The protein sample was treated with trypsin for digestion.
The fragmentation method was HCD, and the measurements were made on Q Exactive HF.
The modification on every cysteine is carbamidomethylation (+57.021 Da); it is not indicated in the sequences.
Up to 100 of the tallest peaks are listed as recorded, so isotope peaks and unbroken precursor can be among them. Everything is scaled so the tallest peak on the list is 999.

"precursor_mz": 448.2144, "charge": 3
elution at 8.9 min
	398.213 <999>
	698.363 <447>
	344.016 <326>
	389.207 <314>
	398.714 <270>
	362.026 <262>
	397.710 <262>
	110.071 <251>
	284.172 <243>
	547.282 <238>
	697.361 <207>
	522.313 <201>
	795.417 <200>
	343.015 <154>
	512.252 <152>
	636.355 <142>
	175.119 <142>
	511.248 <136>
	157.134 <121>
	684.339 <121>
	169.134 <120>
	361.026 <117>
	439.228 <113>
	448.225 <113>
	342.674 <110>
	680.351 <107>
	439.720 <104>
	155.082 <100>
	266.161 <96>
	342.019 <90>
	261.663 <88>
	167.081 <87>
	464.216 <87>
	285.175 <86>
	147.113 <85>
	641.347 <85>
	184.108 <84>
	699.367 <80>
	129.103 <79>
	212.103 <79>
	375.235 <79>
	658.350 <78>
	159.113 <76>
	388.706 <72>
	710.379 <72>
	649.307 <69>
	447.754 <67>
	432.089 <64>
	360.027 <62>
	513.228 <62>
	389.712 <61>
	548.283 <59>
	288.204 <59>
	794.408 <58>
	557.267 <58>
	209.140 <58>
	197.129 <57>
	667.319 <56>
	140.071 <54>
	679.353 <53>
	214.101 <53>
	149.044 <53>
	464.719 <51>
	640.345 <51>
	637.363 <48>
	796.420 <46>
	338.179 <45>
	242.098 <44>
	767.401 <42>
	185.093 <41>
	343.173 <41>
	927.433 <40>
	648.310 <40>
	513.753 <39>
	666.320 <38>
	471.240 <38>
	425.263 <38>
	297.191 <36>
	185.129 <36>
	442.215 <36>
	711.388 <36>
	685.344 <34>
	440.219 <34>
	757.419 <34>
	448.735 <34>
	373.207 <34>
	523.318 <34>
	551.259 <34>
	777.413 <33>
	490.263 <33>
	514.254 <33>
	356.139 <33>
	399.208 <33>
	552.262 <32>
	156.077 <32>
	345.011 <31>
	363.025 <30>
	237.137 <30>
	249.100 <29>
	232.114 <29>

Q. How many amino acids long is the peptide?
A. 12 amino acid residues.

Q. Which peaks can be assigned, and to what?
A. [(175.119, "y1"), (288.204, "y2"), (375.235, "y3"), (490.263, "y4"), (547.282, "y5"), (684.339, "y6"), (342.674, "y6^2"), (927.433, "y8"), (464.216, "y8^2"), (513.753, "y9^2"), (557.267, "y10^2"), (667.319, "y6-NH3"), (212.103, "b2-H2O"), (513.228, "b5-H2O"), (442.215, "precursor-H2O^3"), (110.071, "H immonium"), (343.173, "y6^2 M+1"), (464.719, "y8^2 M+1"), (514.254, "y9^2 M+1"), (548.283, "y5 M+1"), (685.344, "y6 M+1")]

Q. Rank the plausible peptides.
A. QTSVDQHGDSLR
Estimated confidence: 99%

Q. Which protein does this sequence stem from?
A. KRT4 protein (KRT4, A4IFP2), residues 348 to 359.

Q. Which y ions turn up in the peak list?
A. y1, y2, y3, y4, y5, y6, y8, y9 and y10.